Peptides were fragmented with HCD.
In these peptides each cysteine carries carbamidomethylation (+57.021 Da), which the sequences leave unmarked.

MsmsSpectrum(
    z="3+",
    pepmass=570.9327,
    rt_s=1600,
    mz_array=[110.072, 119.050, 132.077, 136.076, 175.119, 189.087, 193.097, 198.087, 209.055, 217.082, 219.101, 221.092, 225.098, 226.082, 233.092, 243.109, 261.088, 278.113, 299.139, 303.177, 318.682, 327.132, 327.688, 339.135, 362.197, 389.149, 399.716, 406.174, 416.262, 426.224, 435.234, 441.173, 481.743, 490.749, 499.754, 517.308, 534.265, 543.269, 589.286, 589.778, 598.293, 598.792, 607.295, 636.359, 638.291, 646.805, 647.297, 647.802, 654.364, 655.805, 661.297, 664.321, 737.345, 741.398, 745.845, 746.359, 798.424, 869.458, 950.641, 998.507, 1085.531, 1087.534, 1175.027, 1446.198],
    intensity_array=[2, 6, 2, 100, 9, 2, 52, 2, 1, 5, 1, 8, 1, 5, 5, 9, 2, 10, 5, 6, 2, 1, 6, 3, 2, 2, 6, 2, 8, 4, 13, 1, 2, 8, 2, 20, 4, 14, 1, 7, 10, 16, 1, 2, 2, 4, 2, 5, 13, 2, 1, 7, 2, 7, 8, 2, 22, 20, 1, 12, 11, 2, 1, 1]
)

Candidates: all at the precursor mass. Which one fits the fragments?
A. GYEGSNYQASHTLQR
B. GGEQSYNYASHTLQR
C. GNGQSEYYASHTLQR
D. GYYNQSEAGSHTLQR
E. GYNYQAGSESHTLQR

Answer: D
In terms of matched b and y ions, the counts are 9 for A, 7 for B, 7 for C, 19 for D and 12 for E.

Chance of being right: 99%
What each peak is: 110.072 [immonium H], 136.076 [immonium Y], 175.119 [y1], 189.087 [internal-SE-CO], 193.097 [a2], 217.082 [internal-SE], 221.092 [b2], 225.098 [internal-SH], 243.109 [internal-NQ], 278.113 [internal-YN], 299.139 [internal-YY-CO], 303.177 [y2], 318.682 [y5-H2O^2], 327.132 [internal-YY], 327.688 [y5^2], 362.197 [y6-H2O^2], 399.716 [y7^2], 406.174 [internal-YNQ], 416.262 [y3], 426.224 [y8-H2O^2], 435.234 [y8^2], 441.173 [internal-YYN], 490.749 [y9-H2O^2], 499.754 [y9^2], 517.308 [y4], 534.265 [y10-H2O^2], 543.269 [y10^2], 598.293 [y11-H2O^2], 598.792 [y11-NH3^2], 607.295 [y11^2], 636.359 [y5-H2O], 654.364 [y5], 655.805 [y12-NH3^2], 664.321 [y12^2], 737.345 [y13-NH3^2], 741.398 [y6], 745.845 [y13^2], 798.424 [y7], 869.458 [y8], 998.507 [y9], 1085.531 [y10]